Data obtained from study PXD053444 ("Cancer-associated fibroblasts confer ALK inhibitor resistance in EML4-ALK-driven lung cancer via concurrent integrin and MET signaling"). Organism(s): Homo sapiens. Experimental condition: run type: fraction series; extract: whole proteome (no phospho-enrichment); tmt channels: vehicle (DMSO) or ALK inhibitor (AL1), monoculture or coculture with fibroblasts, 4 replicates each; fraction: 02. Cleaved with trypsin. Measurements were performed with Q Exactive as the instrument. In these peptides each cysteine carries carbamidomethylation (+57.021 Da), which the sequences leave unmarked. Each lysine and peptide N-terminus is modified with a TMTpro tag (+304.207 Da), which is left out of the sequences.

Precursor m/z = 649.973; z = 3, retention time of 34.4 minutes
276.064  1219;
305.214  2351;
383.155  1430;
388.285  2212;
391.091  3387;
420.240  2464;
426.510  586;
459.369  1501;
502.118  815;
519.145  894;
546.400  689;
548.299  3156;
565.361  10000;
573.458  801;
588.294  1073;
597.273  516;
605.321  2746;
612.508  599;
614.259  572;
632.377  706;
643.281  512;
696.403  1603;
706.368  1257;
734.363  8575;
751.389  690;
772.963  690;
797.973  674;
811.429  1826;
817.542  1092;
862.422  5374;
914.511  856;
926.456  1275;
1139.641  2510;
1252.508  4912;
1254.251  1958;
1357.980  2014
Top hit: DQGEQCDDMNK
Est. probability: 0.99
Next best: nothing close
Mods: only the fixed ones
Theoretical neutral mass: 1946.8959 Da
Bond coverage: 9 of 10
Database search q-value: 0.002
Protein: Pappalysin-1 (PAPPA, Q13219)
Protein positions: 955-965
Observed mass: 1946.897 Da
Stretches of unproven order: N10-K11
Assignments:
276.064  1219 CD internal;
305.214  2351 tag ion;
383.155  1430 unknown;
388.285  2212 unknown;
391.091  3387 CDD internal;
420.240  2464 b1;
426.510  586 unknown;
459.369  1501 unknown;
502.118  815 unknown;
519.145  894 unknown;
546.400  689 unknown;
548.299  3156 b2;
565.361  10000 y2;
573.458  801 unknown;
588.294  1073 b3-NH3;
597.273  516 unknown;
605.321  2746 b3;
612.508  599 unknown;
614.259  572 unknown;
632.377  706 unknown;
643.281  512 unknown;
696.403  1603 y3;
706.368  1257 a4;
734.363  8575 b4;
751.389  690 unknown;
772.963  690 unknown;
797.973  674 unknown;
811.429  1826 y4;
817.542  1092 unknown;
862.422  5374 b5;
914.511  856 unknown;
926.456  1275 y5;
1139.641  2510 unknown;
1252.508  4912 b8;
1254.251  1958 unknown;
1357.980  2014 unknown